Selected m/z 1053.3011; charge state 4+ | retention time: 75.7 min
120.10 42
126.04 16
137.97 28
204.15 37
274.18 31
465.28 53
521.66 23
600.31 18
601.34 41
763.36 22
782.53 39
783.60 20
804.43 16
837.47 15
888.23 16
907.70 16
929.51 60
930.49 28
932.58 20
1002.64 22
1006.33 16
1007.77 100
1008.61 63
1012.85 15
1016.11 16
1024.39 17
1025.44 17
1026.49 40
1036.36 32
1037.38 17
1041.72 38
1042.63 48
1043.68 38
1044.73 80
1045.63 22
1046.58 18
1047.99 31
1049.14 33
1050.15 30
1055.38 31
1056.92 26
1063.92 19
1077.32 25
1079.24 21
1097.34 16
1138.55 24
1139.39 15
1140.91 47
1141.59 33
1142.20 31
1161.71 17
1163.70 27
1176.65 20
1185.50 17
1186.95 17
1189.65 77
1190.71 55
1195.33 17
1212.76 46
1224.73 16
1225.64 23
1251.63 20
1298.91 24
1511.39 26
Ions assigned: y5 = 600.31, y6 = 763.36, y8 = 1024.39, y9 = 1138.55, y10 = 1251.63, y19^2+ = 1063.92, y27^3+ = 1007.77, y31^3+ = 1176.65, b8 = 782.53, b9 = 929.51, b9^2+ = 465.28, b11 = 1189.65, b20-H2O^2+ = 1077.32, a11 = 1161.71, b10 or b19^2+ = 1042.63, imm. F = 120.10, b8 13C = 783.60, b9 13C = 930.49, y9 13C = 1139.39, b11 13C = 1190.71
Interpretation: RTVAAPSVFIFPPSDEQLKSGTASVVC[Carbamidomethyl]LLNNFYPREAK with an M+1 precursor (0.85)
PTMs: carbamidomethylation on C27
Cleavages seen: 10 of 37
Residues whose order the peaks leave open: R1-S7, I10-F11, P12-K19, S20-L28, N31-F32, P34-K38

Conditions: The material is from Homo sapiens. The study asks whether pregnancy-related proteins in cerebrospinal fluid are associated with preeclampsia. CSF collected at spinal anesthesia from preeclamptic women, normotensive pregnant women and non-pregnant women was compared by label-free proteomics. Sample details: material: cerebrospinal fluid; clinical group: non-pregnant. The sample was digested using trypsin. The instrument was Orbitrap Fusion Lumos, and the fragmentation method was HCD. Fragment m/z values are accurate only to about 0.5.